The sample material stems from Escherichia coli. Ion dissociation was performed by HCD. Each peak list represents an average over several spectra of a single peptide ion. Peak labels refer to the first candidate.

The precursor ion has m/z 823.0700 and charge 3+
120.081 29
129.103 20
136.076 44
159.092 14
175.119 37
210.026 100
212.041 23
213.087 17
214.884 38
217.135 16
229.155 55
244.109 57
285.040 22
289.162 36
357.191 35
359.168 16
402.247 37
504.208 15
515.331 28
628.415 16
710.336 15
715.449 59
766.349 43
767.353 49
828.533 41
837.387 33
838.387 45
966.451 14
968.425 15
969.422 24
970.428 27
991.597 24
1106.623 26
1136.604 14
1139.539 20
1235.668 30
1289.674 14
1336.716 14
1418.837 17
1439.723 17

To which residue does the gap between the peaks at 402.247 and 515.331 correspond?
With a residue mass of 113.084, leucine or isoleucine (L/I) matches the gap of 113.084.

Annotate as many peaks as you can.
y1 +R (175.119); y2 +N (289.162); y3 +L (402.247); y4 +I (515.331); y5 +L (628.415); y6 +S (715.449); y7 +L (828.533); y8 +Y (991.597); y9 +D (1106.623); y10 +E (1235.668); y11 +T (1336.716); b16-NH3(2+) (968.425); imm(Y) (136.076)

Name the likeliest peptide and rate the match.
* KPESERM[Oxidation]PC[Carbamidomethyl]TEDYLSLILNR (confidence 0.99)

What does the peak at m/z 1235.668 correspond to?
m/z 1235.668 is y10: the last 10 residues (EDYLSLILNR), charge 1+.

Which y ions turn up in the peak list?
y1, y2, y3, y4, y5, y6, y7, y8, y9, y10 and y11.